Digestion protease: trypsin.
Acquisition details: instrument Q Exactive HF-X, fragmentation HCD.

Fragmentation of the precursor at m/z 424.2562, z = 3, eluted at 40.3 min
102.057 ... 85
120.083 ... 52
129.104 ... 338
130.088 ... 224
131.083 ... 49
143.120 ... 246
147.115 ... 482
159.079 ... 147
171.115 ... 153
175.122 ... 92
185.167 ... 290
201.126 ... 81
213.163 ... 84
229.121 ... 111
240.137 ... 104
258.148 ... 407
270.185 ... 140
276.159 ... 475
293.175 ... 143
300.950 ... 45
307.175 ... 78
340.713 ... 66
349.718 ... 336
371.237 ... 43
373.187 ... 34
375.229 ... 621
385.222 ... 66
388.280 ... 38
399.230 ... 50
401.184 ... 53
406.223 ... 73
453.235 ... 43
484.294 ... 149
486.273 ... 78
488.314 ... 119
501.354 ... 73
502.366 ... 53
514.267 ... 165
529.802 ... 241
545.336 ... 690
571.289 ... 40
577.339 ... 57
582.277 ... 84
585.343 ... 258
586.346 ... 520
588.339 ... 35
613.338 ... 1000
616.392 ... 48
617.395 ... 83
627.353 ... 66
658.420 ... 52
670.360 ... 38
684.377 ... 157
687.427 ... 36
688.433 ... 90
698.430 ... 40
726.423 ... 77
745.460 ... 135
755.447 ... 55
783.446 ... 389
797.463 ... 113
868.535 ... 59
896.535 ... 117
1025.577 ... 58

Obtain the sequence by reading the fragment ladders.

Converting the precursor at m/z 424.2562 (3+) to neutral mass gives 1269.747 Da.

y series, read from the C-terminus, beginning at water plus a proton (19.018):
y1 147.115: +128.097 = K
y2 276.159: +129.044 = E
y3 375.229: +99.070 = V
y4 488.314: +113.085 = L/I
y5 545.336: +57.022 = G
y6 658.420: +113.084 = L/I
MH+ exceeds the last y ion by 612.33, corresponding to a gap, left open

b ladder from the N-terminus, baseline proton = 1.007:
b2 213.163: +212.156 = a gap that could be L/I + V
b4 484.294: +271.131 = a gap that could be D + R
b5 613.338: +129.044 = E
b6 726.423: +113.085 = L/I
b7 783.446: +57.023 = G
b8 896.535: +113.089 = L/I
Whole peptide (MH+, less water) minus the last b ion: 356.21 = a gap, left open

Putting the steps together: <gap 212.156><gap 271.131>ELGLVEK. This is not a full sequence. I and L are not distinguished.

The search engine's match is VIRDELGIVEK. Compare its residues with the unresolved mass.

- VI: calculated 212.152, observed 212.156
- RD: calculated 271.128, observed 271.131
The whole peptide comes to 1269.729 Da, against 1269.747 measured.

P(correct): 99%
Explained peaks:
ion	m/z
y_1	147.115
y_2	276.159
y_3	375.229
y_4	488.314
y_5	545.336
y_6	658.420
y_9++	529.802
y_10++	586.346
b_2	213.163
b_4	484.294
b_5	613.338
b_5++	307.175
b_6	726.423
b_7	783.446
b_8	896.535
y_1-H2O	129.104
y_1-NH3	130.088
y_2-H2O	258.148
y_10-H2O++	577.339
a_2	185.167
a_5	585.343
a_6	698.430
a_7	755.447
a_8	868.535
internal-LG-CO	143.120
internal-LG	171.115
internal-VE-CO	201.126
internal-VE	229.121
internal-GIV	270.185
internal-IRD	385.222
internal-GIVE	399.230
internal-RDE	401.184
internal-IRDE	514.267
immonium E	102.057